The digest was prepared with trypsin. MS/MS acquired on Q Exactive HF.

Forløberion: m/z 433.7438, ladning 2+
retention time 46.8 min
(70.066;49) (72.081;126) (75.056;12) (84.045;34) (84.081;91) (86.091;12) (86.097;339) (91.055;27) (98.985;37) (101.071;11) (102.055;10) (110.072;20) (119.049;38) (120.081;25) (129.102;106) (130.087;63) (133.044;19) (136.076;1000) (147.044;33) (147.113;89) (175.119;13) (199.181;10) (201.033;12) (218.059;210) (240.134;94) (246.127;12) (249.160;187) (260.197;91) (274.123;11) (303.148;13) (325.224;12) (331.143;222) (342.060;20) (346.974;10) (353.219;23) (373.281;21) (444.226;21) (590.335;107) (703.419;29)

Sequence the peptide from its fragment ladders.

A neutral mass of 865.473 Da follows from the precursor at m/z 433.7438 with charge 2+.

Starting from water plus a proton (19.018), the y series reads from the C-terminus:
y1 147.113: +128.095 = K
y2 260.197: +113.084 = L/I
y3 373.281: +113.084 = L/I
y5 590.335: +217.054 = a mass that would fit C(+57.02) + G
y6 703.419: +113.084 = L/I
Intact peptide (MH+) less the final y ion: 163.06 = Y

From these steps alone: YL{217.054}LLK. I and L are not distinguished.

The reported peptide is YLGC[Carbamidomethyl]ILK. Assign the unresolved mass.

GC[Carbamidomethyl] weighs 217.052, for the gap of 217.054.
The whole peptide comes to 865.473 Da, against 865.473 measured.

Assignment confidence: secure, 98%
Fragment annotation: 136.076 (immonium Y) | 86.097 (immonium L/I) | 331.143 (internal-LGC[Carbamidomethyl]) | 218.059 (internal-GC[Carbamidomethyl]) | 249.160 (a2) | 590.335 (y5) | 129.102 (y1-H2O) | 260.197 (y2) | 84.081 (immonium K-NH3) | 147.113 (y1) | 130.087 (y1-NH3) | 703.419 (y6) | 373.281 (y3) | 444.226 (internal-LGC[Carbamidomethyl]I) | 133.044 (immonium C(cam)) | 246.127 (internal-C[Carbamidomethyl]I-CO) | 274.123 (internal-C[Carbamidomethyl]I)